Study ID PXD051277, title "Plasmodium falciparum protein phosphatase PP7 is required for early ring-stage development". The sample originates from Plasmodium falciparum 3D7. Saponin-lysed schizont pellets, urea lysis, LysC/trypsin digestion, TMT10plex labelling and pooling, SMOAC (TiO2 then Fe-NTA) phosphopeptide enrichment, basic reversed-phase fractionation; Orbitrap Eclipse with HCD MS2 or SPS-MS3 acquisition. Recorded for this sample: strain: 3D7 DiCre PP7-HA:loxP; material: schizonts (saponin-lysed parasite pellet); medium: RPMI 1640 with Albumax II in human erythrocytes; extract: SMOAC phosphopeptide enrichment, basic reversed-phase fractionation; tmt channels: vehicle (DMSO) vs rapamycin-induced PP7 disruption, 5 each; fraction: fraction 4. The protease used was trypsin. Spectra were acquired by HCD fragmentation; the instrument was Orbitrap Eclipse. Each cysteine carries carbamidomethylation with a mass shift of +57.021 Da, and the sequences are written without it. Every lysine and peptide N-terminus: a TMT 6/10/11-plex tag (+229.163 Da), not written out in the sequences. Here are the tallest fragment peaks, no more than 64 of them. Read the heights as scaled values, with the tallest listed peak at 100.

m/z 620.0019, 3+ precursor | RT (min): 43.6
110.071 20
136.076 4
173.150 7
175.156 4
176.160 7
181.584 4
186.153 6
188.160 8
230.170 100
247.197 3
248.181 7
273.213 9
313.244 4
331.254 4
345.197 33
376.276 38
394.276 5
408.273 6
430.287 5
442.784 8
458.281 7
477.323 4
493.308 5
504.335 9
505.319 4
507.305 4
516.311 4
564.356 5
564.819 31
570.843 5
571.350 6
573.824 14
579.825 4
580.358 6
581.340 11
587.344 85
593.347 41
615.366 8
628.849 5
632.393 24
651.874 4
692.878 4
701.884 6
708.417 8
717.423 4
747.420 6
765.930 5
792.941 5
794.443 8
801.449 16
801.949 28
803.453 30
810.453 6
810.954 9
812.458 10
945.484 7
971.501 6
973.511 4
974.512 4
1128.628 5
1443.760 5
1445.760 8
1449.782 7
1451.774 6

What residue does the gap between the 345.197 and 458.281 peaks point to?
Taking the difference yields 113.084, in agreement with leucine or isoleucine (L/I), residue mass 113.084.

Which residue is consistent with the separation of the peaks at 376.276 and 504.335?
For a gap of 128.059, the match is glutamine (Q), with residue mass 128.059.

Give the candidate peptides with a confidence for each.
DIKS[Phospho]EDQQK [0.99]

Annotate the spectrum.
mz,ion
376.28,y1
504.34,y2
632.39,y3
747.42,y4
345.20,b1
458.28,b2
408.27,b3++
615.37,y3-NH3
945.48,y6-H3PO4
651.87,y7-H3PO4++
708.42,y8-H3PO4++
442.78,b4-H3PO4++
507.31,b5-H3PO4++
1128.63,b6-H3PO4
564.82,b6-H3PO4++
628.85,b7-H3PO4++
692.88,b8-H3PO4++
430.29,a2
587.34,prec-H3PO4+++
230.17,intact tag

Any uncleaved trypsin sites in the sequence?
Yes, 1: after K3.

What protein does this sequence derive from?
Lysine-specific histone demethylase 1, putative (PF3D7_1211600, Q8I5T5), residues 1492 to 1500.

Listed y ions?
y1, y2, y3 and y4.

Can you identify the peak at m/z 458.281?
mz=458.281; ion=b2; description=the first 2 residues (DI), charge 1+